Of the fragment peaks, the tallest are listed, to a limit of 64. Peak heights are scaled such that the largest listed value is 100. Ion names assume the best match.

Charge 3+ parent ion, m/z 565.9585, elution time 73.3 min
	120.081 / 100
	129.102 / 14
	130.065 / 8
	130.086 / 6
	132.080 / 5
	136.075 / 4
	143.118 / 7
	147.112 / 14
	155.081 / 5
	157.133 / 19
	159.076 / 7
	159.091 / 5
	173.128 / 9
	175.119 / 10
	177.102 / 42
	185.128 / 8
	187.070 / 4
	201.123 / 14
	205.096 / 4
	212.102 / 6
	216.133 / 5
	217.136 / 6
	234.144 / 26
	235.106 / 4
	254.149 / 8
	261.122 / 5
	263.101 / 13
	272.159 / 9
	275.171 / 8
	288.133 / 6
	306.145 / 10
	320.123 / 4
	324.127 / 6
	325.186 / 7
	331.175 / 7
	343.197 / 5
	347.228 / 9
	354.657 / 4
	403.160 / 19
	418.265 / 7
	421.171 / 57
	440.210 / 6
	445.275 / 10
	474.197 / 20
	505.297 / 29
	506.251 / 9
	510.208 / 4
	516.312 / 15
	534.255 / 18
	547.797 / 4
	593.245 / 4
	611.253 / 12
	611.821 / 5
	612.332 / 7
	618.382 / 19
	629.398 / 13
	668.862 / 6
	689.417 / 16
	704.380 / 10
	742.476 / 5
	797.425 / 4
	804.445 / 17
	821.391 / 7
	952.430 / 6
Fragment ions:
147.112  y1+
234.144  y2+
347.228  y3+
418.265  y4+
505.297  y5+
618.382  y6+
689.417  y7+
804.445  y8+
205.096  b1+
306.145  b2+
421.171  b3+
534.255  b4+
129.102  y1-H2O+
130.086  y1-NH3+
216.133  y2-H2O+
201.123  y4-NH3++
288.133  b2-H2O+
403.160  b3-H2O+
177.102  a1+
155.081  internal-PG
157.133  internal-AL-CO
159.076  internal-SA
185.128  internal-AL
187.070  internal-DA
212.102  internal-PGG
235.106  internal-FD-CO
254.149  internal-ALS-H2O
263.101  internal-FD
272.159  internal-ALS
320.123  internal-GFD
325.186  internal-IPGG
343.197  internal-ALSA
474.197  internal-PGGFD
120.081  imm. F
Top hit: (cam)-FTDIPGGFDALSAISK
Conf.: high
Other possibilities: nothing close
Calculated monoisotopic mass: 1694.8516 Da
Mass error: +1.2 ppm
Bonds covered: 12 of 15
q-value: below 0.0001
From protein: Uncharacterized protein (PTTT1_LOCUS15334, A0A8J9T9Z0)
Position in protein: 59-74
Organism: Phaeodactylum tricornutum
Precursor neutral mass: 1694.854 Da
Order not fixed by the main ion series: P5-F8

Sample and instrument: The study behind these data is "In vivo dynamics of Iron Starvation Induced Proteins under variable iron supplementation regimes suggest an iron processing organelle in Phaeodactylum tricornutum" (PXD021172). Sample from Phaeodactylum tricornutum. Cells grown in Mf medium, then 3 days iron-deficient ± 1 µM Ga(III)-DFCH; sonication with digitonin, acetone precipitation, trypsin digestion, ZipTip desalting; nanoLC C18 50 cm, 2 h gradient, Q Exactive Plus, HCD Top20 DDA. Experimental condition: material: cells. Proteolysis: trypsin. The measurements were made on Q Exactive Plus.